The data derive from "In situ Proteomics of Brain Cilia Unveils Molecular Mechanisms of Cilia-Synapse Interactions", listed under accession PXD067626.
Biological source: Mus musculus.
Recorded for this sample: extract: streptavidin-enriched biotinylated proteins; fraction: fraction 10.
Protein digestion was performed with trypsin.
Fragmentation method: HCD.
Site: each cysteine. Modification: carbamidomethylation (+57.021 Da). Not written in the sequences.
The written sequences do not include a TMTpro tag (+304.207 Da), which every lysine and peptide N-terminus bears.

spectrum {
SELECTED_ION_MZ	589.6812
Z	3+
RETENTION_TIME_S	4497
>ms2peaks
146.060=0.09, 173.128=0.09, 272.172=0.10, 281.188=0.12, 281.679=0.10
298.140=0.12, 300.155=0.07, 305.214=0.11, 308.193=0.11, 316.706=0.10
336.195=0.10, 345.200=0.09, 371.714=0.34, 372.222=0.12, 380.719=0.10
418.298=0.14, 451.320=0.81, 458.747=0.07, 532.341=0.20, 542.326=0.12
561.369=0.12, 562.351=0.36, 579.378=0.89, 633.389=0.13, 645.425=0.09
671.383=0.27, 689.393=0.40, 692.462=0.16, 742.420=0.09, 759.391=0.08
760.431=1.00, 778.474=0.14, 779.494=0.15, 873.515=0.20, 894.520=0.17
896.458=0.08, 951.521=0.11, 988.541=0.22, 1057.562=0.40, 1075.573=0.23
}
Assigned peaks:
mz,ion
760.431,b4
579.378,y2
451.320,y1
689.393,b3
1057.562,b7-H2O
562.351,y2-NH3
671.383,b3-H2O
1075.573,b7
988.541,b6
873.515,b5
894.520,y5
692.462,y3
779.494,y4
561.369,y2-H2O
305.214,tag ion
281.679,y2-NH3 2+
742.420,b4-H2O
300.155,internal ALD
Assignment: PWTALDSLQK, almost certain
Mods: only the fixed ones | Calculated mass: 1766.0224 Da | Precursor mass error: -0.3 ppm | Backbone bonds with an ion: 7 of 9 | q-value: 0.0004